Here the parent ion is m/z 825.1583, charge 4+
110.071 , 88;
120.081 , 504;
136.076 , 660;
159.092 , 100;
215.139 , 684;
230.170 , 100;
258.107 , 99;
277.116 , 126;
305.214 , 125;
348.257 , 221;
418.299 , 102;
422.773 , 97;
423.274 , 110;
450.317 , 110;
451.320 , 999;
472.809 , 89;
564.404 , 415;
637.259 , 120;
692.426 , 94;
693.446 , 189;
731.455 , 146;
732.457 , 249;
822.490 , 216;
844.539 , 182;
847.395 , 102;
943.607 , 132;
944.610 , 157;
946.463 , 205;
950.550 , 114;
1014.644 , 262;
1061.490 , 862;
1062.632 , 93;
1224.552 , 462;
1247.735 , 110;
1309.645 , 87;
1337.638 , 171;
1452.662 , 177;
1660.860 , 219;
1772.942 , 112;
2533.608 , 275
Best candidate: DDSYRPIVDYIDTQFENYLQEELK[TMTpro]
Probability: 0.99
Elemental formula: C142[13C]7H222N32[15N]2O50
Error: -0.3 ppm
Cleavages seen: 12 of 23
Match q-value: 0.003
Taxon: Rattus norvegicus
Annotation: {"Imm-F": 120.081, "Imm-Y": 136.076, "int QE": 258.107, "int FE": 277.116, "intact tag": 305.214, "y1": 451.320, "y2": 564.404, "b5": 637.259, "y3": 693.446, "y4": 822.490, "b7": 847.395, "b8": 946.463, "y5": 950.550, "b9": 1061.490, "b10": 1224.552, "a11": 1309.645, "b11": 1337.638, "b12": 1452.662}

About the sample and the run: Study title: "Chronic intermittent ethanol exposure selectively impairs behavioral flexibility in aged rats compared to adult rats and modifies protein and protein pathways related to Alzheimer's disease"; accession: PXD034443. The sample derives from Rattus norvegicus. Experimental condition: material: hippocampus; time: aged (70 weeks old at start); tmt mix: ethanol gavage and water gavage rats; fraction: 14. Protease for the digest: trypsin. Data were collected on Q Exactive HF.